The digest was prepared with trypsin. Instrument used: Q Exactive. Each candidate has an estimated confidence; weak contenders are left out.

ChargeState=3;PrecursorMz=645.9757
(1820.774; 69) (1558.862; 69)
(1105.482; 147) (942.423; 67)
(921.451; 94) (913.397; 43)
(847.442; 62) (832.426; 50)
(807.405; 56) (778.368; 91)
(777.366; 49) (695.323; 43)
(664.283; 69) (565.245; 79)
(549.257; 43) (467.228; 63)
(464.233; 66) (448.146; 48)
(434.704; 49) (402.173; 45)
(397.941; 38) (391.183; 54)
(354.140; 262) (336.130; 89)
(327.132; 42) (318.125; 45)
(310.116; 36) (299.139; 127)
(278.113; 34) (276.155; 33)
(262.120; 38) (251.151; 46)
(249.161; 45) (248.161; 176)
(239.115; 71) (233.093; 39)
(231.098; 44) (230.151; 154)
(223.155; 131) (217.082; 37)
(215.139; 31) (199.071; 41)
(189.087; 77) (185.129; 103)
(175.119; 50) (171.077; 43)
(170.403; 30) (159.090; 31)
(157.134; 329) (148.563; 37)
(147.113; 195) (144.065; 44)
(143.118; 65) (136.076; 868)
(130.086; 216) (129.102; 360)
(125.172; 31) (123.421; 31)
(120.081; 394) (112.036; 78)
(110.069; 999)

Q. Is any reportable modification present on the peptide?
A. Modifications to report: none.

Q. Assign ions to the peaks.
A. 147.11 y(1) +K | 248.16 y(2) +T | 464.23 y(4) +SE | 807.41 y(7) +LTE | 921.45 y(8) +N | 217.08 b(2) +DT | 354.14 b(3) +H | 467.23 b(4) +I | 434.70 b(7)^2+ +YTH | 129.10 y(1)-18 | 130.09 y(1)-17 | 230.15 y(2)-18 | 199.07 b(2)-18 | 336.13 b(3)-18 | 189.09 a(2) | 215.14 LT internal | 223.16 HI-28 internal | 231.10 TE internal | 239.12 TH internal | 251.15 HI internal | 262.12 FN internal | 402.17 YTH internal | 110.07 Imm-H | 120.08 Imm-F | 136.08 Imm-Y

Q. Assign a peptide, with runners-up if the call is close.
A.
#1 DTHIYTHFNLTESETK - almost certain

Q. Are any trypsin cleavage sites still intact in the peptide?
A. Missed cleavages: none.